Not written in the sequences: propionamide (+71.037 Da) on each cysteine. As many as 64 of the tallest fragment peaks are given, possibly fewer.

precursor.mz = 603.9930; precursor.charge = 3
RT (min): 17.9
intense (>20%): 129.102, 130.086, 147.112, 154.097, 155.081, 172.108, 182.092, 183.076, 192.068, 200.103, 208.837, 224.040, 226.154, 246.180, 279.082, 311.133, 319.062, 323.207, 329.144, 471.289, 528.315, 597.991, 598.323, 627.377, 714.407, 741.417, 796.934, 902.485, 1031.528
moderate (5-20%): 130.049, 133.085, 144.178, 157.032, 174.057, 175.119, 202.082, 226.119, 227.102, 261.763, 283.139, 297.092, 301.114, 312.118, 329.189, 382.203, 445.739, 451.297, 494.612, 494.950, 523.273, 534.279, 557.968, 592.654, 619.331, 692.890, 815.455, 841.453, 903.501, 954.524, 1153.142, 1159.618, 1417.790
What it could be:
* QAEPPKKESTSVGPQVK	very strong, 99%
Theoretical neutral mass: 1808.9632 Da; Precursor error: -3.3 ppm; Matched intensity: 71%; Bonds covered: 14 of 16; From protein: Zinc finger CCCH domain-containing protein 18 (Zc3h18, Q0P678); Position in protein: 490-506; Taxon: Mus musculus; Observed mass: 1808.957 Da; Order not shown by the fragments: P5-K6, P14-Q15
Fragment ions: {"y(1)-H2O": 129.10, "y(1)-NH3": 130.09, "y(1)": 147.11, "GP internal": 155.08, "a(2)": 172.11, "b(2)-H2O": 182.09, "b(2)-NH3": 183.08, "b(2)": 200.10, "PQ internal": 226.12, "PK internal": 226.15, "EP internal": 227.10, "y(2)": 246.18, "GPQ internal": 283.14, "b(3)-H2O": 311.13, "b(3)-NH3": 312.12, "PPK internal": 323.21, "b(3)": 329.14, "VGPQ internal": 382.20, "b(8)-H2O^2": 445.74, "PPKK internal": 451.30, "y(4)": 471.29, "y(14)^3": 494.61, "y(14)^3 isotope": 494.95, "y(5)": 528.32, "p-H2O^3": 597.99, "p-NH3^3": 598.32, "y(6)": 627.38, "y(13)^2": 692.89, "y(7)": 714.41, "y(14)^2": 741.42, "y(15)-H2O^2": 796.93, "y(8)": 815.46, "y(16)^2": 841.45, "y(9)": 902.49, "y(10)": 1031.53, "y(11)": 1159.62}

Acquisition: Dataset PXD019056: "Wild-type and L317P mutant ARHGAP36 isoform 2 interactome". Species sampled: Mus musculus. Protein digestion was performed with trypsin.